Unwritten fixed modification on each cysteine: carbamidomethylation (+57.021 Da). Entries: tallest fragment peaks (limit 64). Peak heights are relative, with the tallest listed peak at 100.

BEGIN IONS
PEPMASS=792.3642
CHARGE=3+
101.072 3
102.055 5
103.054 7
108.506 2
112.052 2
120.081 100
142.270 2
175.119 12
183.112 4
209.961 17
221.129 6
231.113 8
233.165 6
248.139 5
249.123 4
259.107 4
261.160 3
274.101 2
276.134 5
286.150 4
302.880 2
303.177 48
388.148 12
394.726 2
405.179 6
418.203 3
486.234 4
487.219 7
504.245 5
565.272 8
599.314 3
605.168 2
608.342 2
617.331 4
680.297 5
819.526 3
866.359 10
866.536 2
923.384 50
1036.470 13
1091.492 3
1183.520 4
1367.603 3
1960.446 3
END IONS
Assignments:
101.072  a1
102.055  imm E
120.081  imm F
175.119  y1
221.129  internal-TF-CO
231.113  internal-TF-H2O
233.165  internal-FL-CO
248.139  a2
249.123  internal-TF
259.107  b2-NH3
261.160  internal-FL
274.101  internal-GDT
276.134  b2
286.150  y2-NH3
303.177  y2
388.148  b3-NH3
405.179  b3
418.203  y3
486.234  b4-H2O
487.219  b4-NH3
504.245  b4
565.272  y4
599.314  b5-H2O
617.331  b5
680.297  y5
866.359  y7
923.384  y8
1036.470  y9
1091.492  b10
1183.520  y10
Top hit: QFEVLSTNGDTFLGGEDFDQR
Est. probability: 0.99
Modified residues: none
Theoretical neutral mass: 2374.0713 Da
Mass error: -0.2 ppm
Matched intensity: 86%
Cleavages seen: 14 of 20
From protein: Chaperone protein DnaK (dnaK, Q0K757)
Taxon: Cupriavidus necator
Observed mass: 2374.071 Da
Order not shown by the fragments: Q1-F2, S6-D10, G15-E16

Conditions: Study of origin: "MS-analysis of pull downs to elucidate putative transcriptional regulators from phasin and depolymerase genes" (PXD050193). The sample was prepared from Cupriavidus necator H16. Sample conditions: strain: Re2058/pCB113 (derived from H16); material: promoter pull-down eluate from crude protein extract; medium: mineral salts medium with canola oil and urea; treatment: promoter DNA pull-down. The protease here was trypsin. The mass spectrometer used for acquisition was Q Exactive HF. Where isotope peaks gave a fragment's charge, it was converted to its singly charged m/z.